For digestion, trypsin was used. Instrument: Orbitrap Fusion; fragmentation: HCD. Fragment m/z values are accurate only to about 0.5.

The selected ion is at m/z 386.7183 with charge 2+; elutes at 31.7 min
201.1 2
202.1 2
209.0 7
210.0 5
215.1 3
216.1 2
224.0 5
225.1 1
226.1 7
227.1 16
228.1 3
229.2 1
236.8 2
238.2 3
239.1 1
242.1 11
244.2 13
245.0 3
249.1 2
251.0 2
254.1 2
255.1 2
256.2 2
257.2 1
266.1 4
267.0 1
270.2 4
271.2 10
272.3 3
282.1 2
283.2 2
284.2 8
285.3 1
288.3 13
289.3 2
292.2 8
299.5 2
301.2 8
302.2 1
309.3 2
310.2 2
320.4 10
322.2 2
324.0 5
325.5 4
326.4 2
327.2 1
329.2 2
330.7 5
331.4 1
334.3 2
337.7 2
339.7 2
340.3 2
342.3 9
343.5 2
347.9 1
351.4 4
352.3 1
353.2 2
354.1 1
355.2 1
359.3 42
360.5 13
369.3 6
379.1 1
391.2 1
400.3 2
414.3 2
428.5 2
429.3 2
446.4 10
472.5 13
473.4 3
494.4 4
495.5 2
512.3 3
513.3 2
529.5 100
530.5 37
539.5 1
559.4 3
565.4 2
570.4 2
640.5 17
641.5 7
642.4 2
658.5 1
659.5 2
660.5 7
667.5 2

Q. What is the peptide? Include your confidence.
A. DSRIGPK
Match probability: 95%

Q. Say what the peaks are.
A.
- 244.2: y2
- 301.2: y3
- 320.4: y6-H2O^2
- 342.3: b3-NH3
- 359.3: b3
- 472.5: b4
- 473.4: b4 M+1
- 529.5: b5
- 530.5: b5 M+1
- 640.5: y6-NH3
- 641.5: y6-NH3 M+1

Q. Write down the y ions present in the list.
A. y2 and y3.

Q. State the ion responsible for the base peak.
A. m/z 529.5 is identified as b5, representing the first 5 residues (DSRIG), charge 1+.

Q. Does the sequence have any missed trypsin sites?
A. 1 found, after R3.